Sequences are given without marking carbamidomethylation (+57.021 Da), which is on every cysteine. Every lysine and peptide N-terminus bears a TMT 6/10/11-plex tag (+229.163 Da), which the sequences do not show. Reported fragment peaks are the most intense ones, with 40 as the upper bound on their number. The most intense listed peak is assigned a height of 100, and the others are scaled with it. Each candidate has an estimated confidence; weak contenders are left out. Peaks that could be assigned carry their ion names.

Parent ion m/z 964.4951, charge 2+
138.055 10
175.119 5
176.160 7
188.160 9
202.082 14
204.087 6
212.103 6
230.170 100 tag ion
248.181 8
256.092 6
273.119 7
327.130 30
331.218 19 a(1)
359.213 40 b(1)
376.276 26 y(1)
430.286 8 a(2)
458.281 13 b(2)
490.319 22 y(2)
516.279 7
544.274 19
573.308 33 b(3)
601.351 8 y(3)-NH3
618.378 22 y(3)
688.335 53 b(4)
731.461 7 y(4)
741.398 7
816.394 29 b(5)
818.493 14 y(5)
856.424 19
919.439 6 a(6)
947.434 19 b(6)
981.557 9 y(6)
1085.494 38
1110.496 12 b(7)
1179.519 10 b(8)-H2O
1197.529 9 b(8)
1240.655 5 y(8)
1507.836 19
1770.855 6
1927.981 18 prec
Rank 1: EVDDQMYSIQNK
Certainty: 0.99
Other contenders: -
Formula: C77[13C]8H136N18[15N]2O28S; Backbone bonds with an ion: 11 of 11; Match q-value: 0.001; Observed mass: 1926.976 Da; Residues whose order the peaks leave open: none

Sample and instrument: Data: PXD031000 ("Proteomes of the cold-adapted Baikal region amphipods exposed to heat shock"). Experimental condition: organism: Eulimnogammarus cyaneus; material: whole body; mixed conditions: heat shock (24.6 °C, 24 h), control 6 °C before and after exposition, pooled reference. Proteins were digested with trypsin. Measurements were performed with Q Exactive as the instrument. The peak lists were processed by MaxQuant, which moves fragments of known charge to their 1+ m/z.